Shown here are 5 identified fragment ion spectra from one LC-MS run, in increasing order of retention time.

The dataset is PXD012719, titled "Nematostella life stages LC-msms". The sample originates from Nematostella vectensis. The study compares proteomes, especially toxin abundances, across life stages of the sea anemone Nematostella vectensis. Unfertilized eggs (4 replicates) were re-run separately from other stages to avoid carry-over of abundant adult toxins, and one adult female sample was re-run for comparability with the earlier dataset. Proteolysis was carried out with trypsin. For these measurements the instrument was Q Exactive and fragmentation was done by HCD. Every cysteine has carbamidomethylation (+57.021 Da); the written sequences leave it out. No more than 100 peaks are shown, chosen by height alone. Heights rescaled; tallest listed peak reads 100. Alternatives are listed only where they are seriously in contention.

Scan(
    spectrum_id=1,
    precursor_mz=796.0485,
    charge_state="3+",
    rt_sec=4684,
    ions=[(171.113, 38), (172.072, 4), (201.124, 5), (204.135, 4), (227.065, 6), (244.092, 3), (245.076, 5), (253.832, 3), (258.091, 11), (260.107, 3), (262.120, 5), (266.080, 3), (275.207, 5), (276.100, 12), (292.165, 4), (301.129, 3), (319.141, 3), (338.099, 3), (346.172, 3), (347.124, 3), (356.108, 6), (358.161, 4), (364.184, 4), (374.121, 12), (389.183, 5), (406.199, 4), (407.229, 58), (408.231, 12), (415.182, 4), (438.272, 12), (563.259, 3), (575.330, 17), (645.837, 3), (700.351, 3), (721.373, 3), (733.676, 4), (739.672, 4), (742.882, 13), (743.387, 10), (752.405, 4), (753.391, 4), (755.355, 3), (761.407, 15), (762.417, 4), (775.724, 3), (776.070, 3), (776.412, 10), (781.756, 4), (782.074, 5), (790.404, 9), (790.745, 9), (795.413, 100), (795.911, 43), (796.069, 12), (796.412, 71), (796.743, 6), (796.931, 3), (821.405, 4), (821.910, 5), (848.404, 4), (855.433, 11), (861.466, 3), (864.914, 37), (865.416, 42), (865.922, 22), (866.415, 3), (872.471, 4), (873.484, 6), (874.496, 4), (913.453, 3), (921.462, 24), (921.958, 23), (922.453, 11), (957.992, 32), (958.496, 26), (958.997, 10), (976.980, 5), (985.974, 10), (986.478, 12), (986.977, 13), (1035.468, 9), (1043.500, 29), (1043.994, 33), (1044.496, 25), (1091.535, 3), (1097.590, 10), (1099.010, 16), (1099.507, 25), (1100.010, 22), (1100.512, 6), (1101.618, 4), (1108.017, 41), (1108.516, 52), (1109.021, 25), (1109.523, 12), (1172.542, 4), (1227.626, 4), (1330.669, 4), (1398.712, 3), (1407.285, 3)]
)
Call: AVEDEISNECHNLLWHYKK selected as M+1 (near certain, 99%)
Formula: C105H157N29O33S
Calculated mass: 2384.1219 Da
Peak labels:
- y17 2+ M+1, 1108.52
- y13 2+ M+1, 865.42
- y17 2+, 1108.02
- b2, 171.11
- y13 2+, 864.91
- y16 2+ M+1, 1043.99
- y16 2+, 1043.50
- y16 2+ M+2, 1044.50
- y17-NH3 2+, 1099.51
- y17 2+ M+2, 1109.02
- y14 2+, 921.46
- y14 2+ M+1, 921.96
- y13 2+ M+2, 865.92
- y17-NH3 2+ M+1, 1100.01
- y4, 575.33
- y17-H2O 2+, 1099.01
- y5, 761.41
- y15 2+ M+2, 986.98
- y3, 438.27
- internal-EDE, 374.12
- y17 2+ M+3, 1109.52
- y15 2+ M+1, 986.48
- y14 2+ M+2, 922.45
- y15 2+, 985.97
- internal-EDE-H2O, 356.11
- y17-NH3 2+ M+2, 1100.51
- internal-ED-H2O, 227.07
- y12 2+ M+1, 821.91
- internal-ED, 245.08
- y2, 275.21
- y15-H2O 2+, 976.98
- internal-IS, 201.12
- y12 2+, 821.41
- internal-YK, 292.17
- b4, 415.18
- y5 M+1, 762.42
- y8, 1101.62
- internal-DEI, 358.16
- internal-HY, 301.13
- y10, 1398.71
- internal-NE, 244.09

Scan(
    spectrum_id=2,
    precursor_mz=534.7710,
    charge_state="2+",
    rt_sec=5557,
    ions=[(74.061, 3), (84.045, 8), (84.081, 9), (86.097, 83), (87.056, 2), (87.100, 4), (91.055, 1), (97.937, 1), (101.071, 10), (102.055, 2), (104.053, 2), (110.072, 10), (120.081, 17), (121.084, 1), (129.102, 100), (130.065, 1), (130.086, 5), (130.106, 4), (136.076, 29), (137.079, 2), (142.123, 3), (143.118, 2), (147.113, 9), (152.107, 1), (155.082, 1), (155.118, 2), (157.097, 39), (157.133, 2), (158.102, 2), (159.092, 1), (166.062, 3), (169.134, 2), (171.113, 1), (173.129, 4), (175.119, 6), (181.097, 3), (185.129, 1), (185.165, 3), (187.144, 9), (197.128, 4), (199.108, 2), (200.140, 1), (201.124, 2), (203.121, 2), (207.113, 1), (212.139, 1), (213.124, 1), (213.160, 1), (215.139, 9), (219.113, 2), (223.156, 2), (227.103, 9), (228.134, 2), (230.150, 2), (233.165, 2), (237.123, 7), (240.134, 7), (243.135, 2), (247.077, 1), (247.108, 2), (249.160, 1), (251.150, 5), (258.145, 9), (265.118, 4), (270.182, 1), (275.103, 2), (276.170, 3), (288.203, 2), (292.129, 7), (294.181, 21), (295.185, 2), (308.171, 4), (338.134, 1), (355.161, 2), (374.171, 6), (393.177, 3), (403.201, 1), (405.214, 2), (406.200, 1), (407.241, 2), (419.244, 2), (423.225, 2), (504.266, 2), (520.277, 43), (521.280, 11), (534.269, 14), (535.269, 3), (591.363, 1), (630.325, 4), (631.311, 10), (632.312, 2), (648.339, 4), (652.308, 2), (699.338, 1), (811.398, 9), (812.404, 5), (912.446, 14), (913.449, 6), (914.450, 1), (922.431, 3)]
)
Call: [Carbamyl]-ITYQPEFK (very likely, 90%)
Formula: C50H73N11O15
Calculated mass: 1067.5288 Da
Error: -1.2 ppm
Peak labels:
- a1, 129.10
- immonium L/I, 86.10
- y4, 520.28
- b1, 157.10
- immonium Y, 136.08
- y2, 294.18
- immonium F, 120.08
- y7, 912.45
- y4 M+1, 521.28
- immonium Q, 101.07
- y5-NH3, 631.31
- y6, 811.40
- immonium K-NH3, 84.08
- y1, 147.11
- internal-PE, 227.10
- b2, 258.15
- immonium E-H2O, 84.05
- internal-YQ, 292.13
- internal-TY-CO, 237.12
- b2-H2O, 240.13
- y7 M+1, 913.45
- internal-PEF, 374.17
- y6 M+1, 812.40
- y1-NH3, 130.09
- y5-H2O, 630.33
- a1 M+1, 130.11
- immonium L/I M+1, 87.10
- internal-TY, 265.12
- y5, 648.34
- internal-TYQ, 393.18
- y2-H2O, 276.17
- immonium T, 74.06
- b7, 922.43
- immonium E, 102.06
- y3-H2O, 405.21
- b1 M+1, 158.10
- internal-TY-H2O, 247.11
- y5-NH3 M+1, 632.31
- y2 M+1, 295.19
- immonium Y M+1, 137.08
- a2, 230.15
- y3, 423.23
- internal-PE-CO, 199.11
- internal-QPE, 355.16
- b3-H2O, 403.20
- y7 M+2, 914.45
- immonium F M+1, 121.08
- y6 2+, 406.20

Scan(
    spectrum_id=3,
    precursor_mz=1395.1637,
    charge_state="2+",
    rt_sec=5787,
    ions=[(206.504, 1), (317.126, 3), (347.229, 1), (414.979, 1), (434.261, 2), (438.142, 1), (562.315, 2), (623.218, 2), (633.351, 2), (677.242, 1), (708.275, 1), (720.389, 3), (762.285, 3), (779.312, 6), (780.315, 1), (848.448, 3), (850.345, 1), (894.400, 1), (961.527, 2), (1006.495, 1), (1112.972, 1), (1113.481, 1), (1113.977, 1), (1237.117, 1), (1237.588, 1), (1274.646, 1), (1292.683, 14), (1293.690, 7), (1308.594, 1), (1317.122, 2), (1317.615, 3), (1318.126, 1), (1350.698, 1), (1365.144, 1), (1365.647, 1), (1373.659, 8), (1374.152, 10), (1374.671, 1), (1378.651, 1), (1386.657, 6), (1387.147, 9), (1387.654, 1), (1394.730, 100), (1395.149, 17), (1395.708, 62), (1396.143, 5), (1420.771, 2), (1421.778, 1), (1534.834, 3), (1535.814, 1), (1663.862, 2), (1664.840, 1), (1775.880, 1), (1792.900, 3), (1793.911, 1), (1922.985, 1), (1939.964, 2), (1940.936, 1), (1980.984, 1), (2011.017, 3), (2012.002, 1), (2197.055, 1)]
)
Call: [Carbamyl]-LCYNNAAFEENKPAYIQSAQSSIK (very likely, 85%)
Formula: C121H185N33O41S
Calculated mass: 2788.3126 Da
Error: +0.1 ppm
Peak labels:
- y12, 1292.68
- parent-NH3 2+ M+1, 1387.15
- y12 M+1, 1293.69
- b6, 779.31
- parent-NH3 2+, 1386.66
- y8, 848.45
- y7, 720.39
- y14, 1534.83
- y23 2+ M+1, 1317.62
- y18, 2011.02
- b6-NH3, 762.29
- b2, 317.13
- y16, 1792.90
- y17, 1939.96
- y9, 961.53
- y13, 1420.77
- y5, 562.32
- y23 2+, 1317.12
- y15, 1663.86
- y4, 434.26
- y6, 633.35
- parent-NH3 2+ M+2, 1387.65
- y16 M+1, 1793.91
- b7, 850.35
- y13 M+1, 1421.78
- b5, 708.28
- b6 M+1, 780.32
- y23-NH3 2+, 1308.59
- y22 2+, 1237.12
- y3, 347.23
- y17-NH3, 1922.99
- y23 2+ M+2, 1318.13
- y16-NH3, 1775.88
- internal-CYN, 438.14
- y12-H2O, 1274.65

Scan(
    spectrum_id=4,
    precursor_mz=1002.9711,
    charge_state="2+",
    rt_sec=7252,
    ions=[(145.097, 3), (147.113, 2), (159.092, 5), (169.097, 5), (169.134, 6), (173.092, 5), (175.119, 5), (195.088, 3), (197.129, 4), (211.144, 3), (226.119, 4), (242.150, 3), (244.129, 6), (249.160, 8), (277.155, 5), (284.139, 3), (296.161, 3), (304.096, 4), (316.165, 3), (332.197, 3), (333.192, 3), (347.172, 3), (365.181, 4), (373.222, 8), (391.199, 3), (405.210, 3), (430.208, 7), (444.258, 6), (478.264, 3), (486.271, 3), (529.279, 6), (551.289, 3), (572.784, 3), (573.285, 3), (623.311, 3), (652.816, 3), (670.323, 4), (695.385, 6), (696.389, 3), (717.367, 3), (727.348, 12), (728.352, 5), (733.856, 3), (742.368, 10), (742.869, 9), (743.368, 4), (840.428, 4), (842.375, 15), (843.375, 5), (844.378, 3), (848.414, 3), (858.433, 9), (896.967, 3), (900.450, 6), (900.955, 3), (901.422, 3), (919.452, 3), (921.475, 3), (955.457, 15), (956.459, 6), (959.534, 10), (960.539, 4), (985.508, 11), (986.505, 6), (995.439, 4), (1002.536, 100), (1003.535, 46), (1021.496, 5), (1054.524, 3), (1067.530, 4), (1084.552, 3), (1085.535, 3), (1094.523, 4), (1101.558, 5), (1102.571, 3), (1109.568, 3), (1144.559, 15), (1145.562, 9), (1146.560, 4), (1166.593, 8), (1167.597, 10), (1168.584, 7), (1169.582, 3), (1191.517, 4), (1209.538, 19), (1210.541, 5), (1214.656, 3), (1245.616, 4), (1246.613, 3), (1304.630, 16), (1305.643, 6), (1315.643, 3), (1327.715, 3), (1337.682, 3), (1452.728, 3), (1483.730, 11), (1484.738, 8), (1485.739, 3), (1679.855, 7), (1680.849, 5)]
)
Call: GDMTFDGIGWDIGPAPTPR selected as M+2 (very likely, 90%)
Formula: C89H131N23O28S
Calculated mass: 2001.9255 Da
Peak labels:
- y11 M+1, 1167.60
- y3, 373.22
- y11, 1166.59
- y7, 695.39
- y1, 175.12
- immonium W, 159.09
- b3, 304.10
- y7 M+1, 696.39
- y14-H2O 2+, 717.37
- y10, 1109.57

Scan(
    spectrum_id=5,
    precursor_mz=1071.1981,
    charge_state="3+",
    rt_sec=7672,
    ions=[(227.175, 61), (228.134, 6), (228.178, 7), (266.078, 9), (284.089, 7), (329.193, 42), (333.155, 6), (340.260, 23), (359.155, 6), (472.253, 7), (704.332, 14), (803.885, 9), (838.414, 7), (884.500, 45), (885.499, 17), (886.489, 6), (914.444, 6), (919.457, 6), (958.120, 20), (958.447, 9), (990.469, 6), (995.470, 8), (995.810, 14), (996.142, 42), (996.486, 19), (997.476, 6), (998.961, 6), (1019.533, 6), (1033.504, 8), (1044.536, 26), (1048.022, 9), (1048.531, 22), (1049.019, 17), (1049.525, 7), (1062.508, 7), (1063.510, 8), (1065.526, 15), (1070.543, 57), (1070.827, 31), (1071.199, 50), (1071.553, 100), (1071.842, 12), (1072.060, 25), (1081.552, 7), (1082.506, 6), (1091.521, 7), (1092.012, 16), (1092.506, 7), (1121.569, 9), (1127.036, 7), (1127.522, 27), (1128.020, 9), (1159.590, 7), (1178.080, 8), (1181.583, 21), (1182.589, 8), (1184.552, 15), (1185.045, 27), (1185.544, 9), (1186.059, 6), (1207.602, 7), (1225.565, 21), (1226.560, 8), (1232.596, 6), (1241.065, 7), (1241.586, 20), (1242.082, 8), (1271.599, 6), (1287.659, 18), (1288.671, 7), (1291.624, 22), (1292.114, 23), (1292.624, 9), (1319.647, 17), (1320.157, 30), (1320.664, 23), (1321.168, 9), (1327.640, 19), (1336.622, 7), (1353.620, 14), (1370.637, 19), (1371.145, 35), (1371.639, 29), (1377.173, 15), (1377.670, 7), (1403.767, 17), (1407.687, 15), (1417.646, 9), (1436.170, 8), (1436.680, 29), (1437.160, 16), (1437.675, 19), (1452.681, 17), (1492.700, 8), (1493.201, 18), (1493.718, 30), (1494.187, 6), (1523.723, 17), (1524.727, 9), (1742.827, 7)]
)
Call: IIIMSATLDAGKFQDYFDHCPLMTIPGR selected as M+1 (very likely, 85%); else IIIMSATLDAGKFQ[Deamidated]DYFDHCPLMTIPGR (long shot, 15%)
Either deamidation, or the instrument picked a heavier isotope.
Formula: C144H224N36O41S3
Calculated mass: 3209.5712 Da
Peak labels, taking the likeliest candidate:
- b2, 227.18
- y8, 884.50
- y3, 329.19
- y26 3+ M+2, 996.14
- y24 2+ M+1, 1371.15
- y24 2+ M+2, 1371.64
- y25 2+ M+1, 1436.68
- y20 2+ M+1, 1185.05
- y9, 1044.54
- b3, 340.26
- y22 2+ M+1, 1292.11
- y22 2+, 1291.62
- y10, 1181.58
- y24 2+, 1370.64
- y26 2+ M+1, 1493.20
- y8 M+1, 885.50
- y20 2+, 1184.55
- y26 3+ M+1, 995.81
- y13 2+, 803.89
- y22 2+ M+2, 1292.62
- y20 2+ M+2, 1185.54
- y25 2+, 1436.17
- y26 3+, 995.47
- y26 2+, 1492.70
- y10 M+1, 1182.59
- b2 M+1, 228.18
- y19 2+, 1127.04
- y21 2+, 1241.07
- y18 2+, 1091.52
- y16 2+, 998.96
- y21-NH3 2+, 1232.60
- y18-H2O 2+, 1082.51